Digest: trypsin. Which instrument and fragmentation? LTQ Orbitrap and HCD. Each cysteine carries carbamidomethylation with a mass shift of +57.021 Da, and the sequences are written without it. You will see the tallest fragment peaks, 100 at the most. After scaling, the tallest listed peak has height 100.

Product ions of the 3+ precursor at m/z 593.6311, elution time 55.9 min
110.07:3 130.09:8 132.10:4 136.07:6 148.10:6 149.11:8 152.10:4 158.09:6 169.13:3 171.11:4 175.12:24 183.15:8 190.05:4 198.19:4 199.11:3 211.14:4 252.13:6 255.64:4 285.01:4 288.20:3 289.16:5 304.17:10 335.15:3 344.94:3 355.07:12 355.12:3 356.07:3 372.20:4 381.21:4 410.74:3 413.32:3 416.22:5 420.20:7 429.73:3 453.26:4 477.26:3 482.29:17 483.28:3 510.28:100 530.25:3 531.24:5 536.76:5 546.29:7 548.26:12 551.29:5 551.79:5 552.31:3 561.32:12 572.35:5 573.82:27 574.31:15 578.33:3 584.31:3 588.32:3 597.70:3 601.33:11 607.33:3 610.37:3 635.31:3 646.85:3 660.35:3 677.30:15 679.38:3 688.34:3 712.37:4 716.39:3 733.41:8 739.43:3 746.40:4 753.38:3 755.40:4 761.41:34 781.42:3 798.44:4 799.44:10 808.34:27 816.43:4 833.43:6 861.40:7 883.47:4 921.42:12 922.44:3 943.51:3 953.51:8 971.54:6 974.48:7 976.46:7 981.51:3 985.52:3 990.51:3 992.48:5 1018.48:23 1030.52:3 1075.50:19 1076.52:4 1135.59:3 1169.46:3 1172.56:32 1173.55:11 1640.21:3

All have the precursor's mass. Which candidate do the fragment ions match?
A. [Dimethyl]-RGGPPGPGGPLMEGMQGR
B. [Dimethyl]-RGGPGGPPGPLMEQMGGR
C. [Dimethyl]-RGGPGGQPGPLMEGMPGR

Answer: B
Count of matched b and y ions: 12 for A, 20 for B and 5 for C.

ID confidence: 0.90
What each peak is: {"510.28": "b6", "761.41": "b9", "1172.56": "y11", "808.34": "y7", "175.12": "y1", "1018.48": "y9", "1075.50": "y10", "482.29": "a6", "677.30": "y6", "921.42": "y8", "548.26": "y5", "304.17": "b7^2", "733.41": "a9", "183.15": "int PL-CO", "420.20": "y4", "158.09": "y1-NH3", "252.13": "int GPP", "971.54": "b11", "531.24": "y5-NH3", "289.16": "y3", "372.20": "b9-H2O^2", "211.14": "int PL", "381.21": "b9^2", "453.26": "b5", "255.64": "b6^2", "607.33": "b7", "635.31": "y12^2", "429.73": "b10^2"}